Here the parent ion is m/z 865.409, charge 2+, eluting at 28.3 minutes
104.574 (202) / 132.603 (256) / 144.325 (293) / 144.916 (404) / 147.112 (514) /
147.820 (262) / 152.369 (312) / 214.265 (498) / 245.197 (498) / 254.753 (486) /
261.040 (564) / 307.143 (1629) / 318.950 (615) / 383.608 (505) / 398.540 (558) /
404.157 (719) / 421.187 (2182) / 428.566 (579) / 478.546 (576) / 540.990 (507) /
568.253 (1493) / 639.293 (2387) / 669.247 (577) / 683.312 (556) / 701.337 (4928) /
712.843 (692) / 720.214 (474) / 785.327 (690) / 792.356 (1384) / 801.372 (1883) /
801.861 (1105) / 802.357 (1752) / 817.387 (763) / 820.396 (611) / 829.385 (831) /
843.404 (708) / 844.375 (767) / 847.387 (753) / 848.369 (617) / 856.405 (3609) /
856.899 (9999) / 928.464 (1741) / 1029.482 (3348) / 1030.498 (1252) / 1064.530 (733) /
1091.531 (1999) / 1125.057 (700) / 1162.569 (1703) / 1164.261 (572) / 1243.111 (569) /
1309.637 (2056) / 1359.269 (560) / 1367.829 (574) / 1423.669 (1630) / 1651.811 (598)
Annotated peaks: 856.899 (prec-NH3++); 701.337 (b6); 856.405 (prec-H2O++); 1029.482 (y8); 639.293 (y5); 421.187 (y3); 1309.637 (b11); 1091.531 (b9); 802.357 (y6); 928.464 (b8); 1162.569 (b10); 1423.669 (b12); 307.143 (y2); 568.253 (y4); 792.356 (b13++); 829.385 (b7); 404.157 (y3-NH3); 785.327 (y6-NH3); 147.112 (y1)
Likeliest peptide: PFRQGDQVYAFNC(cam)K
Probability: 99%
Molecular formula: C77H112N22O22S
Calculated monoisotopic mass: 1728.8042 Da
Share of listed intensity explained: 67%
Backbone bonds with an ion: 8 of 13
Observed mass: 1728.803 Da
Order taken from the database: P1-D6

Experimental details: Sample conditions: run type: standard. Ions fragmented via HCD. These are synthetic peptides, not a digest.